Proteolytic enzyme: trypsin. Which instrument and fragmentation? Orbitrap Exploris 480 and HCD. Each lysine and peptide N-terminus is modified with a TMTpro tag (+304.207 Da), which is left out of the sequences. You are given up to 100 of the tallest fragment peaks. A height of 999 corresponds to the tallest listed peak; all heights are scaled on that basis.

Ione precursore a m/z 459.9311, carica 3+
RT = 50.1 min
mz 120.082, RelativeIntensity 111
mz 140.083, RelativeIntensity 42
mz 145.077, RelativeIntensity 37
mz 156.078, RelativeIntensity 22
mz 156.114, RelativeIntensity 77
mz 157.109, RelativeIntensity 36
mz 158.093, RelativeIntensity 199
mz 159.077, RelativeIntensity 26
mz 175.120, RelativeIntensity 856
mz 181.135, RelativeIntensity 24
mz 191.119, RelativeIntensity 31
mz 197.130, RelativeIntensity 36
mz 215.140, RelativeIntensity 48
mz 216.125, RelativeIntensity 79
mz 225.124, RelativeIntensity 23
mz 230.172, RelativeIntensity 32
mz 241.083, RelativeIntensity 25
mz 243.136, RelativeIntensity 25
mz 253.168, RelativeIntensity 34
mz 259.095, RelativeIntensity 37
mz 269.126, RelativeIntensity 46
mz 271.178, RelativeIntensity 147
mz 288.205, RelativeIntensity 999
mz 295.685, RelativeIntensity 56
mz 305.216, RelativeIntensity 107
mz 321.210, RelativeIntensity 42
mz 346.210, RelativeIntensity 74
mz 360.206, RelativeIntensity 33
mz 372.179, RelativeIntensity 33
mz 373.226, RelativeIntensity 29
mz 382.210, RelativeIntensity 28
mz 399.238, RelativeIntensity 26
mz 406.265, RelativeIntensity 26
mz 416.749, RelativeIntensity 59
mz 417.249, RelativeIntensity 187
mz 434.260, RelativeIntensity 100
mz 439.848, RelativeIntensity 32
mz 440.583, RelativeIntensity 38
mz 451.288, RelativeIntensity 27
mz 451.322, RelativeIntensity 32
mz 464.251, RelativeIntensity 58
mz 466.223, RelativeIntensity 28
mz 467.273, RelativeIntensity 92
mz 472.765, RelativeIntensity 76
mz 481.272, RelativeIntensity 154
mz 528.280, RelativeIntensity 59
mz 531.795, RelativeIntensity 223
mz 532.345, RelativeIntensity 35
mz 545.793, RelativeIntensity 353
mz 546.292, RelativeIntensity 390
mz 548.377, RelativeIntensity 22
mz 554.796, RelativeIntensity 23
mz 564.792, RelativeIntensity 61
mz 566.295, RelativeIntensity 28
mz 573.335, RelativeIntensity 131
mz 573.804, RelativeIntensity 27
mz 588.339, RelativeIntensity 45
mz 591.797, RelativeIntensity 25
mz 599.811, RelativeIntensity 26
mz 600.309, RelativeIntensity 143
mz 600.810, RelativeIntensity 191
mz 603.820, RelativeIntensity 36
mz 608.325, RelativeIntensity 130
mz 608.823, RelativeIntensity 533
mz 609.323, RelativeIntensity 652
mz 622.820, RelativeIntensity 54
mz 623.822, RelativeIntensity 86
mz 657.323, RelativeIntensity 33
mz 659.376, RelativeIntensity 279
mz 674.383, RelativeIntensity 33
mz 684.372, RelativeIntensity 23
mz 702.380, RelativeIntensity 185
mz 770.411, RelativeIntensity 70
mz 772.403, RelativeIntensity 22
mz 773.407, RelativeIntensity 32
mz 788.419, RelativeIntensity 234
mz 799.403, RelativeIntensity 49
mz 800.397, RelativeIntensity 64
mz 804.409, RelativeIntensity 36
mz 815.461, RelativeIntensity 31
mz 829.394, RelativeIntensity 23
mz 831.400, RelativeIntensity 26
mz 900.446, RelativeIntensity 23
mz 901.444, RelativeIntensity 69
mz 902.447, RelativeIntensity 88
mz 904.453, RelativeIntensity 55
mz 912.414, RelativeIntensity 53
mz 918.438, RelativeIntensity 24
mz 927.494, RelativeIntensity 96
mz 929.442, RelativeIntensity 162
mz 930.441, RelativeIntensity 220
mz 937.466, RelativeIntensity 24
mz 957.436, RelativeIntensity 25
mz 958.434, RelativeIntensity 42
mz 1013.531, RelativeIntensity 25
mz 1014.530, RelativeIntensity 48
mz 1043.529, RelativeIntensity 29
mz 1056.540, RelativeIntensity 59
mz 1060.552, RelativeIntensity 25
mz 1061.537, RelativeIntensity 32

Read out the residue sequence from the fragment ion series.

The precursor has m/z 459.9311 and charge 3+, which gives a neutral mass of 1376.771 Da.

y ladder, starting at 19.018 for water plus a proton, read from the C-terminus:
y1 175.120: +156.102 = R
y2 288.205: +113.085 = L/I
y3 417.249: +129.044 = E
y4 546.292: +129.043 = E
y5 659.376: +113.084 = L/I
y6 788.419: +129.043 = E
Spacing between the final y ion and MH+: 589.36 = a gap that fits E + R, or V + W, after taking off the terminal +304.21 (order open)

From these steps alone: [gap 589.36]ELEELR. Any L could be I.

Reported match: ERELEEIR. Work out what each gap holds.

589.36: [TMTpro]-ER, 589.351 by calculation
Its calculated mass is 1376.758 Da, and the precursor gives 1376.771.

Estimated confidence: 90%
Other possibilities: ERELEELR (prob. 10%)
Fragment matches for the first candidate:
mz,ion
157.109,y1-H2O
158.093,y1-NH3
175.120,y1
215.140,int. EL-CO
225.124,int. EL-H2O
241.083,int. EE-H2O
243.136,int. EL
259.095,int. EE
271.178,y2-NH3
288.205,y2
295.685,b2++
305.216,whole tag
360.206,b3++
372.179,int. ELE
399.238,y3-H2O
406.265,a1
416.749,b4++
417.249,y3
434.260,b1
464.251,y7-NH3++
472.765,y7++
481.272,b5++
528.280,y4-H2O
545.793,b6++
546.292,y4
573.335,b2-NH3
659.376,y5
702.380,b3-NH3
770.411,y6-H2O
788.419,y6
815.461,b4-NH3
927.494,y7-NH3